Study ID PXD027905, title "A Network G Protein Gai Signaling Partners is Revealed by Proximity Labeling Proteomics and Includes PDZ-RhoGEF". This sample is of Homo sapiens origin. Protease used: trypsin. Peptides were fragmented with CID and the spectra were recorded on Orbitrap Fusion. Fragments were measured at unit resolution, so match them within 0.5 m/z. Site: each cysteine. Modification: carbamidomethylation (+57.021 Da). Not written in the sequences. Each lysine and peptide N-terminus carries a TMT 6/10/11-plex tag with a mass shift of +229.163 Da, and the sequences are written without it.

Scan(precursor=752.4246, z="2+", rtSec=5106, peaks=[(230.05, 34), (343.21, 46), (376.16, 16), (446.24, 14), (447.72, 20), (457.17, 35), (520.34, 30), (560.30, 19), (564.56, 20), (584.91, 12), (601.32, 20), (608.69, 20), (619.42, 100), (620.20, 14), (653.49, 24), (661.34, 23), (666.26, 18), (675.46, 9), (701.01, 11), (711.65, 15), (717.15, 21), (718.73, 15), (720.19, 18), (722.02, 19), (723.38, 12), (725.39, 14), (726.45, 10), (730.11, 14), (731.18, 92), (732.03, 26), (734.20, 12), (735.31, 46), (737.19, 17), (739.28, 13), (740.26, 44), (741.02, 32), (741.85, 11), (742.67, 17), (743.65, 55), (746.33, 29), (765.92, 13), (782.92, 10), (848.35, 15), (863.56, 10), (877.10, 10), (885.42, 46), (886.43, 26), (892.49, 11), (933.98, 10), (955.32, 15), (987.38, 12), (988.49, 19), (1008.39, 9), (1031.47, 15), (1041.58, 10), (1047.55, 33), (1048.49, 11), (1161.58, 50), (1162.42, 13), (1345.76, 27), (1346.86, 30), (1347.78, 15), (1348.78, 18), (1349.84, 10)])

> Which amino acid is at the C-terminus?
Lysine, written K.

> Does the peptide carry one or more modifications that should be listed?
No modifications to list.

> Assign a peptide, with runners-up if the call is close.
1) INPSEDVGSK (confident)

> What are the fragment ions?
- 376.16: y1
- 520.34: y3
- 619.42: y4
- 863.56: y6
- 1047.55: y8
- 1161.58: y9
- 343.21: b1
- 457.17: b2
- 885.42: b6
- 1041.58: b8
- 446.24: y2-NH3
- 743.65: precursor-H2O²⁺
- 886.43: b6+i
- 1048.49: y8+i
- 1162.42: y9+i

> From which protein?
Protein ELYS (AHCTF1, Q8WYP5), residues 1980 to 1989.

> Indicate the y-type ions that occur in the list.
y1, y3, y4, y6, y8 and y9.

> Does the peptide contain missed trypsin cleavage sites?
None.

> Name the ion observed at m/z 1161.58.
Ion y9 is the peak at m/z 1161.58: the last 9 residues (NPSEDVGSK), charge 1+.